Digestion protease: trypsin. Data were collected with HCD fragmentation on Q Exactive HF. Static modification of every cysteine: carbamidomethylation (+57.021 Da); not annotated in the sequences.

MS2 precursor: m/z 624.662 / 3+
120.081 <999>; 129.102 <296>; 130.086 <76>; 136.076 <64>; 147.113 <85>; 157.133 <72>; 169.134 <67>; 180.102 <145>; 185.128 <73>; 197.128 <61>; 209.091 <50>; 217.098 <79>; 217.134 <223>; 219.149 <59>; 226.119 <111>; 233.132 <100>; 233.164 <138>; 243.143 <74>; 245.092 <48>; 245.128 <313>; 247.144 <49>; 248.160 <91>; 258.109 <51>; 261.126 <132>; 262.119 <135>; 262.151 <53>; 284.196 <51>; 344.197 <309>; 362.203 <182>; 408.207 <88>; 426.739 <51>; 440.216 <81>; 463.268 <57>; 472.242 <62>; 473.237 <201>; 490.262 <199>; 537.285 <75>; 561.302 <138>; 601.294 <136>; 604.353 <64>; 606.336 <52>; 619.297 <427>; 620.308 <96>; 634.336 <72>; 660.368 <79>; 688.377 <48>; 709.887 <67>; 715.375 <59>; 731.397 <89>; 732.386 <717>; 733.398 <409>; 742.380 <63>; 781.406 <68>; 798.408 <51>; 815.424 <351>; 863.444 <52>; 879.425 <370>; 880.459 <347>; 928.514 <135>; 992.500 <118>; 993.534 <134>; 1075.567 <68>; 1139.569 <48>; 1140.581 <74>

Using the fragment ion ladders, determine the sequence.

The precursor ion at m/z 624.662 carries charge 3+, so its neutral mass is 1870.964 Da.

y-ion ladder, read starting at the C-terminus, from H2O plus a proton (19.018):
y1 147.113: +128.095 = K
y2 248.160: +101.047 = T
y3 362.203: +114.043 = N
y4 490.262: +128.059 = Q
y5 619.297: +129.035 = E
y6 732.386: +113.089 = L/I
y7 879.425: +147.039 = M(+15.99)
y8 992.500: +113.075 = L/I
y9 1139.569: +147.069 = F
Delta mass, final y ion to intact peptide (MH+): 732.40 = an unresolved gap

From the N-terminus, the b series, with one proton (1.007) as its origin:
b2 262.119: +261.112 = a gap, perhaps F + N
b 634.336: +372.217 = an unresolved gap
b 733.398: +99.062 = V
b 880.459: +147.061 = F
b 1140.581: +260.122 = a gap, perhaps L/I + M(+15.99), or P + Y

Sequence with mass gaps: <261.112><372.217>VFLM[Oxidation]LEQNTK. Read L as L or I.

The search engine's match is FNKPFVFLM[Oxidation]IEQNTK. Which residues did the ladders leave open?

FN weighs 261.111, for the gap of 261.112.
KPF weighs 372.216, for the gap of 372.217.
Calculated mass 1870.965 Da; observed 1870.964 Da.

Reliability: 99%
Fragment annotation:
147.11: y1
248.16: y2
362.20: y3
490.26: y4
619.30: y5
732.39: y6
879.43: y7
440.22: y7^2+
992.50: y8
1139.57: y9
262.12: b2
634.34: b5
733.40: b6
880.46: b7
1140.58: b9
863.44: b14^2+
129.10: y1-18
130.09: y1-17
344.20: y3-18
473.24: y4-17
601.29: y5-18
715.38: y6-17
815.42: y7-64
928.51: y8-64
245.09: b2-17
606.34: a5
217.13: PF-28 internal
219.15: FV-28 internal
233.13: LM[Oxidation]-28 internal
243.14: NK internal
245.13: PF internal
247.14: FV internal
258.11: EQ internal
261.13: LM[Oxidation] internal
604.35: PFVFL internal
120.08: imm. F